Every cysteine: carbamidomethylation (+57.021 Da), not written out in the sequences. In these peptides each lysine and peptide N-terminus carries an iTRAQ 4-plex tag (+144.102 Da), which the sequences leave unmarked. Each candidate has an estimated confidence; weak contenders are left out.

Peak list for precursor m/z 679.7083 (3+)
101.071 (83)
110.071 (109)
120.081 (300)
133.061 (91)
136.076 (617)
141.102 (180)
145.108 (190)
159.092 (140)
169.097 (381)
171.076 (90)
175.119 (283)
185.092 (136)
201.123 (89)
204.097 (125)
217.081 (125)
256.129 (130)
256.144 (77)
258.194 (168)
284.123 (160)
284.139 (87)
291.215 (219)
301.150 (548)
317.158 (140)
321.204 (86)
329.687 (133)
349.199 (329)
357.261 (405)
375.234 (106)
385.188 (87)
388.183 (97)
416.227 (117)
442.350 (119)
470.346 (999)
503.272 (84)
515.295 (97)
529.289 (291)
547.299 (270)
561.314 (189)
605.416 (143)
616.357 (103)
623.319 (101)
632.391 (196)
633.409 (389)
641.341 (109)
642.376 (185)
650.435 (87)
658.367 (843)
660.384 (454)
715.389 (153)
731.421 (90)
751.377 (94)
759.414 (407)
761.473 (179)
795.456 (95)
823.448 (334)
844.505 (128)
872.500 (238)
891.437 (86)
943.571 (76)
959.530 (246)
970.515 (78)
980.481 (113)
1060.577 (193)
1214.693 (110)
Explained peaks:
175.119 → y1 +R
375.234 → y3 +TV
561.314 → y4 +W
658.367 → y5 +P
329.687 → y5^2
759.414 → y6 +T
872.500 → y7 +L
959.530 → y8 +S
1060.577 → y9 +T
258.194 → b1 +I
357.261 → b2 +V
470.346 → b3 +L
633.409 → b4 +Y
761.473 → b5 +Q
641.341 → y5-NH3
844.505 → b6-H2O
442.350 → a3
605.416 → a4
201.123 → int SL
217.081 → int TD
256.144 → int PW-CO
284.139 → int PW
385.188 → int TPW
101.071 → immonium Q
136.076 → immonium Y
159.092 → immonium W
145.108 → cleaved tag
Sequences that fit:
1. IVLYQTDTSLTPWTVR (confidence 0.99)
Modifications: only the fixed ones
Molecular formula: C91[13C]3H149N22[15N]O27
Precursor error: -1.6 ppm
Intensity explained: 52%
From protein: Patatin-like phospholipase domain-containing protein 6 (Pnpla6, Q3TRM4)
Residues: 831-846
Residues whose order the peaks leave open: T6-D7, T14-V15

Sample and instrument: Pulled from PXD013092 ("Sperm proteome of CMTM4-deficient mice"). Origin (species): Mus musculus. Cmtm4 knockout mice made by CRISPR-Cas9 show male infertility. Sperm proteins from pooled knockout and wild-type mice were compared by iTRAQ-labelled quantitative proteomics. Recorded for this sample: material: sperm; itraq mix: Cmtm4 knockout and wild type. Digestion of the proteins employed trypsin. Instrument: Q Exactive.